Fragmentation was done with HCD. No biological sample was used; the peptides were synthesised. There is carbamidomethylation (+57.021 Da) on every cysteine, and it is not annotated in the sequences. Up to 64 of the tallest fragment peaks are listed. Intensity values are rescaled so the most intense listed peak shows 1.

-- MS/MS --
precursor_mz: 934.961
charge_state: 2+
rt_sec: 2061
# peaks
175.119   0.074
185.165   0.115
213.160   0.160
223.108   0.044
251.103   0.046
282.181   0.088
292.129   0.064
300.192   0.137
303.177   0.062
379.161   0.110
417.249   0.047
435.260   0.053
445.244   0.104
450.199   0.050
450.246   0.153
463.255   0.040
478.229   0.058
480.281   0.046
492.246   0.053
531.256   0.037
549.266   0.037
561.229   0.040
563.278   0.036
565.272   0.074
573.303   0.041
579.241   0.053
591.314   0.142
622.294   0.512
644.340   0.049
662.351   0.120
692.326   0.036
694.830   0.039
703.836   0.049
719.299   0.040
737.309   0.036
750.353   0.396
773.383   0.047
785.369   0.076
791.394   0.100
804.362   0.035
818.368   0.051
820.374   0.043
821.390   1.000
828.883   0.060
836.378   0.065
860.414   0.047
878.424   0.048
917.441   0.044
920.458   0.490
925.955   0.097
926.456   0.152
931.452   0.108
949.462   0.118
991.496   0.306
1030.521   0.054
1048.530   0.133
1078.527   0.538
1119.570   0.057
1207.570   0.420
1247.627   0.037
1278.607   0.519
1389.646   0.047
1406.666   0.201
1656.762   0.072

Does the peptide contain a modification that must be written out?
No, nothing to report.

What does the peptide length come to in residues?
A total of 17 residues.

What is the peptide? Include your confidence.
* VLSYQAESAVAQGDFQR (99%)

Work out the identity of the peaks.
y1+ at 175.119, a2+ at 185.165, b2+ at 213.160, int SY-CO at 223.108, int SY at 251.103, b3-H2O+ at 282.181, int YQ at 292.129, b3+ at 300.192, y2+ at 303.177, int SYQ at 379.161, a4+ at 435.260, b4-H2O+ at 445.244, int SYQA at 450.199, y3+ at 450.246, b4+ at 463.255, int LSYQ at 492.246, y10-NH3++ at 531.256, y4+ at 565.272, b5-H2O+ at 573.303, b5+ at 591.314, y5+ at 622.294, b6-H2O+ at 644.340, b6+ at 662.351, y13-H2O++ at 694.830, y13++ at 703.836, y6+ at 750.353, b7-H2O+ at 773.383, y14++ at 785.369, b7+ at 791.394, y7-NH3+ at 804.362, y15-NH3++ at 820.374, y7+ at 821.390, y15++ at 828.883, b8-H2O+ at 860.414, b8+ at 878.424, y8+ at 920.458, prec-H2O++ at 925.955, prec-H2O++ isotope at 926.456, b9-H2O+ at 931.452, b9+ at 949.462, y9+ at 991.496, b10-H2O+ at 1030.521, b10+ at 1048.530, y10+ at 1078.527, b11+ at 1119.570, y11+ at 1207.570, b12+ at 1247.627, y12+ at 1278.607, y13-NH3+ at 1389.646, y13+ at 1406.666, y15+ at 1656.762

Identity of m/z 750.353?
At m/z 750.353 the ion is y6+, which denotes the last 6 residues (QGDFQR), charge 1+.

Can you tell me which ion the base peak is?
The peak at m/z 821.390 is y7+: the last 7 residues (AQGDFQR), charge 1+.